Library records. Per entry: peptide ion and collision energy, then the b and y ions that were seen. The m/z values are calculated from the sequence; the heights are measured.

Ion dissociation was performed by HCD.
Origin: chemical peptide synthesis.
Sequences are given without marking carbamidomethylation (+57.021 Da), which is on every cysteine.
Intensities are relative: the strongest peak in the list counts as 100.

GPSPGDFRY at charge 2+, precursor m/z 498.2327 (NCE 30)
155.081 44 b2
182.081 1 y1
242.114 35 b3
338.182 2 y2
377.680 93 y6 2+
421.196 6 y7 2+
469.722 2 y8 2+
485.251 36 y3
600.278 8 y4
657.299 26 y5
754.352 100 y6
841.384 46 y7

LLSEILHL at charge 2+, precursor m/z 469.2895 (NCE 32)
132.102 8 y1
227.175 21 b2
269.161 100 y2
382.245 19 y3
443.250 7 b4
495.329 9 y4
711.404 82 y6
806.477 7 b7
824.488 19 y7

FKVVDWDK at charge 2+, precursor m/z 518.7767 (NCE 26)
147.113 5 y1
262.140 5 y2
276.171 34 b2
375.239 13 b3
445.243 22 y7 2+
448.219 17 y3
474.307 3 b4
563.246 12 y4
589.334 7 b5
662.314 31 y5
761.383 100 y6
889.478 4 y7
890.441 6 b7

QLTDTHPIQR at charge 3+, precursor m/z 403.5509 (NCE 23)
175.119 2 y1
242.150 3 b2
257.161 21 y4 2+
303.178 3 y2
325.690 5 y5 2+
376.214 48 y6 2+
416.262 2 y3
433.728 50 y7 2+
458.225 1 b4
484.251 100 y8 2+
513.314 49 y4
540.793 7 y9 2+
650.373 2 y5

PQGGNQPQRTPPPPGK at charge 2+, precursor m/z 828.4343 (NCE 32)
226.119 34 b2
301.187 32 y3
398.240 100 y4
495.293 81 y5
532.765 15 b10 2+
581.292 46 b11 2+
582.263 23 b6
592.345 88 y6
629.818 61 b12 2+
678.344 38 b13 2+
715.879 18 y14 2+
963.476 24 b9
1064.523 63 b10
1074.605 59 y10
1161.576 13 b11
1202.664 11 y11
1258.629 14 b12
1316.707 12 y12
1430.750 35 y14

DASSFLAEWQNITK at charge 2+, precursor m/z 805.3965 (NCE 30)
147.113 9 y1
187.071 20 b2
248.160 21 y2
274.103 10 b3
361.135 5 b4
361.245 5 y3
475.287 20 y4
508.204 10 b5
603.346 15 y5
621.288 7 b6
692.325 4 b7
789.425 49 y6
821.368 3 b8
918.468 50 y7
989.505 100 y8
1102.589 59 y9
1249.658 18 y10
1336.690 10 y11
1423.722 3 y12

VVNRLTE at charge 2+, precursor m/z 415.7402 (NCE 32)
148.060 10 y1
199.144 8 b2
235.148 1 b4 2+
249.108 6 y2
469.288 11 b4
518.293 4 y4
582.372 3 b5
632.336 100 y5
683.420 2 b6
731.405 53 y6